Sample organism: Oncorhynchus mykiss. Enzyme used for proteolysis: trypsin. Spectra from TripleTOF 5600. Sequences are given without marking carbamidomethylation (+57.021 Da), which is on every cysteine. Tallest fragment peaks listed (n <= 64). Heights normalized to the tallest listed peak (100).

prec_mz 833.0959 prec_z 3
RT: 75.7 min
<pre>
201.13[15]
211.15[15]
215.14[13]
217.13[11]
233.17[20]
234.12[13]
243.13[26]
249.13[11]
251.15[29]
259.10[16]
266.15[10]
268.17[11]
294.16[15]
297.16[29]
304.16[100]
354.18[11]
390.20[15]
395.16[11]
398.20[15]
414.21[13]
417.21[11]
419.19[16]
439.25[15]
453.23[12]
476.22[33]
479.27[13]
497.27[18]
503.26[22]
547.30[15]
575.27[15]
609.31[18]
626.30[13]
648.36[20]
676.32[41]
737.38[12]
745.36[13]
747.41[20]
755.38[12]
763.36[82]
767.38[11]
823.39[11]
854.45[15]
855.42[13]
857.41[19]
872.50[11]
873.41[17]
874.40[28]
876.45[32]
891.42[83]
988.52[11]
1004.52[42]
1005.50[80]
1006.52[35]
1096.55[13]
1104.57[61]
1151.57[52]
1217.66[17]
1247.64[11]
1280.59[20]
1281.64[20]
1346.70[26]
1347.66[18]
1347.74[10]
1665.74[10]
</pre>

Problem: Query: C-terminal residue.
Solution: The residue is arginine (R).

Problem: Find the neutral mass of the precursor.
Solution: M = (m/z − 1.00728) × 3 = 2496.266 Da.

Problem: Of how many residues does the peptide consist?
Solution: 22 residues in total.

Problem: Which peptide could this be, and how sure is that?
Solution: IHPAQTVEEVLEFIQSTVGDER [99%]

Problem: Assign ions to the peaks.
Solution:
201.13: internal TV
243.13: internal LE
251.15: b2
297.16: internal PAQ
304.16: y2
390.20: internal LEF
419.19: y3
476.22: y4
497.27: internal PAQTV
503.26: b9++
547.30: b5
575.27: y5
676.32: y6
745.36: y7-H2O
747.41: b7
763.36: y7
873.41: y8-H2O
874.40: y8-NH3
876.45: b8
891.42: y8
1004.52: y9
1005.50: b9
1104.57: b10
1151.57: y10
1217.66: b11
1280.59: y11
1346.70: b12